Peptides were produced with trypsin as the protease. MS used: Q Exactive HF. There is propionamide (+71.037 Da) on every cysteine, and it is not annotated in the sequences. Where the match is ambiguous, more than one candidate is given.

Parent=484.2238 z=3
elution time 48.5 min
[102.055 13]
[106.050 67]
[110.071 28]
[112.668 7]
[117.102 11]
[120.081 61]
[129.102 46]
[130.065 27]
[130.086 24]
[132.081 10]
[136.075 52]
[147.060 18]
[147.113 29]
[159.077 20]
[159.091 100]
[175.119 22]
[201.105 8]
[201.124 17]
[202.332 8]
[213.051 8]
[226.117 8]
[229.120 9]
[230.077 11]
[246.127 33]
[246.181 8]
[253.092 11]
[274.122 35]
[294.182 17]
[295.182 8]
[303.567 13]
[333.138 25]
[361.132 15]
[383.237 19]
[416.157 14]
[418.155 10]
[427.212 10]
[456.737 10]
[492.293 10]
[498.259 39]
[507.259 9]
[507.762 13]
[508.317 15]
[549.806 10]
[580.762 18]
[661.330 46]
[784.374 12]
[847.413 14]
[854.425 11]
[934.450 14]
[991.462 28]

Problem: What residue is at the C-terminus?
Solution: Lysine, K.

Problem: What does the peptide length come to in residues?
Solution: The peptide is 11 residues long.

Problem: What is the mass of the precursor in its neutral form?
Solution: Multiplying (m/z − 1.00728) by 3 gives a neutral mass of 1449.650 Da.

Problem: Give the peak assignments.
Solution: y1 +K 147.113 | y2 +V 246.181 | y3 +H 383.237 | y5 +YD 661.330 | y6 +W 847.413 | y7 +S 934.450 | y8 +G 991.462 | b2 +VC 274.122 | y1-H2O 129.102 | y1-NH3 130.086 | y9-NH3 2+ 580.762 | a2 246.127 | int(DH) 253.092 | int(CW-CO) 333.138 | int(CW) 361.132 | int(YDH) 416.157 | int(CWG) 418.155 | imm H 110.071 | imm Y 136.075 | imm W 159.091

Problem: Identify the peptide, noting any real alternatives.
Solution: VCWGSWYDHVK, 0.99

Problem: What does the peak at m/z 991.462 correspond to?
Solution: m/z 991.462 represents y8, namely the last 8 residues (GSWYDHVK), charge 1+.

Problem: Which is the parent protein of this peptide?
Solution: Sulfotransferase (LOC100300896, A0AAA9RW31), residues 170 to 180; the same sequence is also encoded elsewhere (other genes: 2).